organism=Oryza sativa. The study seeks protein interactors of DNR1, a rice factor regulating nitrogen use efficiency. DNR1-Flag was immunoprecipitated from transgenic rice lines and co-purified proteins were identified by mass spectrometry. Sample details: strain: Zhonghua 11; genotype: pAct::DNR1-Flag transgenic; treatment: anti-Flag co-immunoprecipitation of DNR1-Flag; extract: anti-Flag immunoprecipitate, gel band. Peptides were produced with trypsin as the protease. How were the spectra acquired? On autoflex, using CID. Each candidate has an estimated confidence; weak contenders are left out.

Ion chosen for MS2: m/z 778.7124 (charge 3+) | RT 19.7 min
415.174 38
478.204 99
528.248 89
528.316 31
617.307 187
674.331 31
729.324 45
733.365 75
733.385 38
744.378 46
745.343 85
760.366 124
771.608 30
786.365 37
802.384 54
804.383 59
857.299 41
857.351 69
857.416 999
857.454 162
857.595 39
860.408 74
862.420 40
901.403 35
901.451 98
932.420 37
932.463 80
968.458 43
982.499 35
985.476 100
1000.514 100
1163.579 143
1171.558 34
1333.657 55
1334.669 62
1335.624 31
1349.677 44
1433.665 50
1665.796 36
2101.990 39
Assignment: DVMSLAQGVVYWQPPEAAMNK (highly likely)
Molecular formula: C104H160N26O31S2; Monoisotopic mass: 2333.1184 Da; Mass error: -1.3 ppm; Explained intensity: 63%; Backbone bonds with an ion: 9 of 20; Protein's organism: Oryza sativa; Measured neutral mass: 2333.115 Da
Labelled peaks: b5-18 528.248 | b6 617.307 | b7 745.343 | y7 760.366 | b8 802.384 | y8 857.416 | b9 901.451 | y9-17 968.458 | b10-18 982.499 | y9 985.476 | b10 1000.514 | b11 1163.579 | y10 1171.558 | b12 1349.677 | y12 1433.665 | y19-18 2101.990